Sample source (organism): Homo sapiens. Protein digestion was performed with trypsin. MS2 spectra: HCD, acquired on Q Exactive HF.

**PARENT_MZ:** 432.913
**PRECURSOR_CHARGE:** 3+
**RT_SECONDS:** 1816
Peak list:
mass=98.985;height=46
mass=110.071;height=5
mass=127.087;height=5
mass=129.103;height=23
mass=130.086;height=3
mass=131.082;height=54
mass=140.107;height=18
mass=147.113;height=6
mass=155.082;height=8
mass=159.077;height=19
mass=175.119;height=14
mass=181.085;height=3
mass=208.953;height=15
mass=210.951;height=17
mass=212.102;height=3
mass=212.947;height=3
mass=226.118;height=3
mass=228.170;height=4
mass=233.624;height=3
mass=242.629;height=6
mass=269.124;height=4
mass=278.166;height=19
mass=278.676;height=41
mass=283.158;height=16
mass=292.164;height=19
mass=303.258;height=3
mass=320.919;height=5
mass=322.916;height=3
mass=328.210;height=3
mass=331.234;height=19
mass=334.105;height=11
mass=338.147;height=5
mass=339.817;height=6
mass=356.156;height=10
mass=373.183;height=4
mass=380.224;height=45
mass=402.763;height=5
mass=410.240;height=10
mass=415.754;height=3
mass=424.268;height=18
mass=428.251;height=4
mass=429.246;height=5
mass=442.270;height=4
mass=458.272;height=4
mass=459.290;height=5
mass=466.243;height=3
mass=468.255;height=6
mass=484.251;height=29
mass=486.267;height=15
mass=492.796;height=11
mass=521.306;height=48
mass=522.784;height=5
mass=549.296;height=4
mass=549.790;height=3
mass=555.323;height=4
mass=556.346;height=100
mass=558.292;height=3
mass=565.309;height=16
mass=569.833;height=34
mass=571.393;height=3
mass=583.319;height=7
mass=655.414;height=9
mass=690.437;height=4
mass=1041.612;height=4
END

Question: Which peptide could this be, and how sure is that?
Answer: SAPGGGSKVPQK[Propionyl]K (0.90)

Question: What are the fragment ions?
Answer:
y1: 147.113
y2: 331.234
y3: 459.290
y4: 556.346
y4++: 278.676
y5: 655.414
y5++: 328.210
y9++: 492.796
y10: 1041.612
y10++: 521.306
y11++: 569.833
y11+++: 380.224
b2: 159.077
y1-H2O: 129.103
y1-NH3: 130.086
y3-NH3: 442.270
a2: 131.082
internal PG-CO: 127.087
internal PG: 155.082
internal PGG: 212.102
internal PQ: 226.118
internal KV: 228.170
internal PGGG: 269.124
internal PGGGS: 356.156
internal PQK[Propionyl]: 410.240
internal PGGGSK: 484.251